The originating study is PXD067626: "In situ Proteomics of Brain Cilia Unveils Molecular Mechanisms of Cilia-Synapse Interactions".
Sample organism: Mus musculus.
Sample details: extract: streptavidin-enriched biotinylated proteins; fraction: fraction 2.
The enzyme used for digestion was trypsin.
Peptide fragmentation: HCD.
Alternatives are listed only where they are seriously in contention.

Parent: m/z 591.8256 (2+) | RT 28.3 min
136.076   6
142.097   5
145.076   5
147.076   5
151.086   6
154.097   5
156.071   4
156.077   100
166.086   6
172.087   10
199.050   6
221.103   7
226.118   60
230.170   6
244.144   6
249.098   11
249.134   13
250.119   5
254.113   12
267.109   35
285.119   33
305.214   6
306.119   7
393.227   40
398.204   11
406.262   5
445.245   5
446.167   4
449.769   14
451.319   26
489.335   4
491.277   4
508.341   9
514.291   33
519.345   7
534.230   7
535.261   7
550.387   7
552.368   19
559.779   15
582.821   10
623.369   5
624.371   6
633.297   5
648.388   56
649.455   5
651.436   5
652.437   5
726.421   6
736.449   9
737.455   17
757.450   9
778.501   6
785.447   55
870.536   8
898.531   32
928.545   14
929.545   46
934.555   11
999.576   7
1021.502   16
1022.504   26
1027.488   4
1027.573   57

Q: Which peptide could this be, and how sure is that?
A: {"(tmtpro)-TLEHLEH": "99%"}

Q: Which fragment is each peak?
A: y(1) = 156.08, y(2)-H2O = 267.11, y(2) = 285.12, cleaved tag = 305.21, b(4)^2 = 393.23, y(3) = 398.20, b(1) = 406.26, b(5)^2 = 449.77, b(6)^2 = 514.29, b(2) = 519.35, y(4) = 535.26, p-H2O^2 = 582.82, b(3) = 648.39, a(4) = 757.45, b(4) = 785.45, a(5) = 870.54, b(5) = 898.53, a(6) = 999.58, b(6) = 1027.57